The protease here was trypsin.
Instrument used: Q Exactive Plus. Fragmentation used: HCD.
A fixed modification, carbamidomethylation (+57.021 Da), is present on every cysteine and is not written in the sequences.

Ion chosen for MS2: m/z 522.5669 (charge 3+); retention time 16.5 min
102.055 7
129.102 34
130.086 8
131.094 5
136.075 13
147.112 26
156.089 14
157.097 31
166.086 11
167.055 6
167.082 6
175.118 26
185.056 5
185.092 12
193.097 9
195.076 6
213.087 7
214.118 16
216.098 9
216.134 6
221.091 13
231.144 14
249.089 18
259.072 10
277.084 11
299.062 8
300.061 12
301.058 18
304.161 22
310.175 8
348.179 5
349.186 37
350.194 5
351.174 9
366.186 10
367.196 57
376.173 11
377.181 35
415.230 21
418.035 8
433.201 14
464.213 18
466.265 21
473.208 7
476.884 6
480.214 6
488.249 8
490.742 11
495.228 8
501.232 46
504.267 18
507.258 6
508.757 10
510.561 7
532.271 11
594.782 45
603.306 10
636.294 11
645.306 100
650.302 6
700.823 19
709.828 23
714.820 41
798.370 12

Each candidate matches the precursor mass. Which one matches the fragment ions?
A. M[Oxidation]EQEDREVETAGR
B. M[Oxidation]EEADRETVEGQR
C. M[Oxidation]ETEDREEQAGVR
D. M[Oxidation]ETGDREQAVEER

M[Oxidation]ETGDREQAVEER, option D.

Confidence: 99%
Peak identities: y11^2+ at 645.306; prec-CH4SO^3+ at 501.232; y10^2+ at 594.782; y1 at 175.118; y12^2+ at 709.828; y2 at 304.161; y12-H2O^2+ at 700.823; a2 at 249.089; y3 at 433.201; y11-H2O^2+ at 636.294; b2 at 277.084; y4 at 532.271; y5 at 603.306; b2-H2O at 259.072; y8^2+ at 508.757; y6^2+ at 366.186; b2-CH4SO at 213.087; imm(E) at 102.055